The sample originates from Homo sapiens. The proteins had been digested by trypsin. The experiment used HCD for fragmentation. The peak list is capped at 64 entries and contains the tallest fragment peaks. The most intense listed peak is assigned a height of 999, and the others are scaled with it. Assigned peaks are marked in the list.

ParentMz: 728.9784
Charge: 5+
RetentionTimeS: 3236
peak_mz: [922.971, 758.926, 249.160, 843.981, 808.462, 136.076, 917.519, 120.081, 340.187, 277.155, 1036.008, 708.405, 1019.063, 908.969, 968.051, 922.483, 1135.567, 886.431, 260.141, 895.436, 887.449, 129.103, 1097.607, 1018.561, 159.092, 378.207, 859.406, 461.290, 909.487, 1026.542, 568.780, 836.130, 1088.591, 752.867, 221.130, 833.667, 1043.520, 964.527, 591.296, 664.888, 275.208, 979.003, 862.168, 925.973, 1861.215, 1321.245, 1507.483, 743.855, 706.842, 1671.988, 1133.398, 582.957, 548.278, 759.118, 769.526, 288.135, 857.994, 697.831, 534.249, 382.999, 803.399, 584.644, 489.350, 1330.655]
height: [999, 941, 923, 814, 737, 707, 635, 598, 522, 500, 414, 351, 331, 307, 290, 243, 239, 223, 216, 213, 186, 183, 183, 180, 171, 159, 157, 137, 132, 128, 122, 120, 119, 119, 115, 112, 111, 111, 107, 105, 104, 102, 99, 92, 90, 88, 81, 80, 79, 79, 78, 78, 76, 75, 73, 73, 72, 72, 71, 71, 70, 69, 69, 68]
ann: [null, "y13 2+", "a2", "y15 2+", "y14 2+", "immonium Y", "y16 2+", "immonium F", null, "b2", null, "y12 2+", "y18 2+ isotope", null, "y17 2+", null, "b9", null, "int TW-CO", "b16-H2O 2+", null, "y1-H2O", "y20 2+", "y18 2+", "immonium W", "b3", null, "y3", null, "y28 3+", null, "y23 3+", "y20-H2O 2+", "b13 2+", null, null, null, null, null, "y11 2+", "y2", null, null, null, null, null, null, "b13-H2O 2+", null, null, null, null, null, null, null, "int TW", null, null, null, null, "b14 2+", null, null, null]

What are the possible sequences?
YLTWASRQEPSQGTTTFAVTSILRVAAEDWKK
ID confidence: 99%

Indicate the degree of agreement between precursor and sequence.
m/z calculated: 728.9810. Resulting error: -3.5 ppm.

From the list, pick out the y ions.
y2, y3, y11, y12, y13, y14, y15, y16, y17, y18, y20, y23 and y28.

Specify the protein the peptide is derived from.
Immunoglobulin heavy constant alpha 1 (IGHA1, P01876), residues 276 to 307.